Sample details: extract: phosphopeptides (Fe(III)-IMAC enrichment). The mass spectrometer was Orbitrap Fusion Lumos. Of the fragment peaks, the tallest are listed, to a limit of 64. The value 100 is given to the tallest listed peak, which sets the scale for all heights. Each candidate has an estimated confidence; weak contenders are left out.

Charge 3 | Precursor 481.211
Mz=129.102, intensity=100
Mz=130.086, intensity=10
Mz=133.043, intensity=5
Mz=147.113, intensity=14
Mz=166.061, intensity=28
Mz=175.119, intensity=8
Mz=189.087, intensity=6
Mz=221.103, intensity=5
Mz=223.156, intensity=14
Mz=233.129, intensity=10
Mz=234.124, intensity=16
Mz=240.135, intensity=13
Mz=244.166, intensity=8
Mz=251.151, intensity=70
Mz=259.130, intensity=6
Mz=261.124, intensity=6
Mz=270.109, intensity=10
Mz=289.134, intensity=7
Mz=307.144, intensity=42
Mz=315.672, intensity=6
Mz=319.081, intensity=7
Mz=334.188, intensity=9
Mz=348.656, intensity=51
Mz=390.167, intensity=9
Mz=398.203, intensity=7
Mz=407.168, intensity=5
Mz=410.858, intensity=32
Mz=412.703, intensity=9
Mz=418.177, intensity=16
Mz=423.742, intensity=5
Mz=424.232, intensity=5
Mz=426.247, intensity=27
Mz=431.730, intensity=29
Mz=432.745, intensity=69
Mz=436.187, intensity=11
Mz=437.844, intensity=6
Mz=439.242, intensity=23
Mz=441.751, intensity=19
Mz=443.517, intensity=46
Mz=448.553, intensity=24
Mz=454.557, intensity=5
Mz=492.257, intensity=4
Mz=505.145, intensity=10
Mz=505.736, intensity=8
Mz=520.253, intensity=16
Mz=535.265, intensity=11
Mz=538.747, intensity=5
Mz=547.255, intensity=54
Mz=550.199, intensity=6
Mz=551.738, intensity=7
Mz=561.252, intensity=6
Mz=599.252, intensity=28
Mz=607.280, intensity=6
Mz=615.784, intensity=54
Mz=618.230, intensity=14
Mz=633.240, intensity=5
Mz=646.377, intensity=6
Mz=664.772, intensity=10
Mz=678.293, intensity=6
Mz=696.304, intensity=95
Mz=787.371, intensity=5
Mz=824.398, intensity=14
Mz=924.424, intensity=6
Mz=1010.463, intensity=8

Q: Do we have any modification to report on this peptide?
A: Yes, this peptide carries phosphorylation on T3 and carbamidomethylation on C10.

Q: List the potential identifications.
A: IHT(+79.97)GEKPYEC(+57.02)K, 0.99

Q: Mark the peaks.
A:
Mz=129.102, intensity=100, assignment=y_1-H2O
Mz=130.086, intensity=10, assignment=y_1-NH3
Mz=133.043, intensity=5, assignment=immonium C(cam)
Mz=147.113, intensity=14, assignment=y_1
Mz=166.061, intensity=28, assignment=unknown
Mz=175.119, intensity=8, assignment=unknown
Mz=189.087, intensity=6, assignment=unknown
Mz=221.103, intensity=5, assignment=unknown
Mz=223.156, intensity=14, assignment=a_2
Mz=233.129, intensity=10, assignment=internal PY-CO
Mz=234.124, intensity=16, assignment=unknown
Mz=240.135, intensity=13, assignment=unknown
Mz=244.166, intensity=8, assignment=unknown
Mz=251.151, intensity=70, assignment=b_2
Mz=259.130, intensity=6, assignment=unknown
Mz=261.124, intensity=6, assignment=internal PY
Mz=270.109, intensity=10, assignment=unknown
Mz=289.134, intensity=7, assignment=y_2-H2O
Mz=307.144, intensity=42, assignment=y_2
Mz=315.672, intensity=6, assignment=unknown
Mz=319.081, intensity=7, assignment=internal HT(+79.97)
Mz=334.188, intensity=9, assignment=b_3-H3PO4
Mz=348.656, intensity=51, assignment=y_5++
Mz=390.167, intensity=9, assignment=internal PYE
Mz=398.203, intensity=7, assignment=unknown
Mz=407.168, intensity=5, assignment=unknown
Mz=410.858, intensity=32, assignment=unknown
Mz=412.703, intensity=9, assignment=y_6++
Mz=418.177, intensity=16, assignment=y_3-H2O
Mz=423.742, intensity=5, assignment=unknown
Mz=424.232, intensity=5, assignment=unknown
Mz=426.247, intensity=27, assignment=unknown
Mz=431.730, intensity=29, assignment=unknown
Mz=432.745, intensity=69, assignment=unknown
Mz=436.187, intensity=11, assignment=y_3
Mz=437.844, intensity=6, assignment=unknown
Mz=439.242, intensity=23, assignment=unknown
Mz=441.751, intensity=19, assignment=unknown
Mz=443.517, intensity=46, assignment=y_10+++
Mz=448.553, intensity=24, assignment=prec-H3PO4+++
Mz=454.557, intensity=5, assignment=unknown
Mz=492.257, intensity=4, assignment=unknown
Mz=505.145, intensity=10, assignment=internal HT(+79.97)GE
Mz=505.736, intensity=8, assignment=y_8++
Mz=520.253, intensity=16, assignment=b_5-H3PO4
Mz=535.265, intensity=11, assignment=unknown
Mz=538.747, intensity=5, assignment=unknown
Mz=547.255, intensity=54, assignment=y_9-H3PO4++
Mz=550.199, intensity=6, assignment=internal PYEC(+57.02)
Mz=551.738, intensity=7, assignment=unknown
Mz=561.252, intensity=6, assignment=unknown
Mz=599.252, intensity=28, assignment=y_4
Mz=607.280, intensity=6, assignment=unknown
Mz=615.784, intensity=54, assignment=y_10-H3PO4++
Mz=618.230, intensity=14, assignment=b_5
Mz=633.240, intensity=5, assignment=unknown
Mz=646.377, intensity=6, assignment=unknown
Mz=664.772, intensity=10, assignment=y_10++
Mz=678.293, intensity=6, assignment=y_5-H2O
Mz=696.304, intensity=95, assignment=y_5
Mz=787.371, intensity=5, assignment=unknown
Mz=824.398, intensity=14, assignment=y_6
Mz=924.424, intensity=6, assignment=unknown
Mz=1010.463, intensity=8, assignment=y_8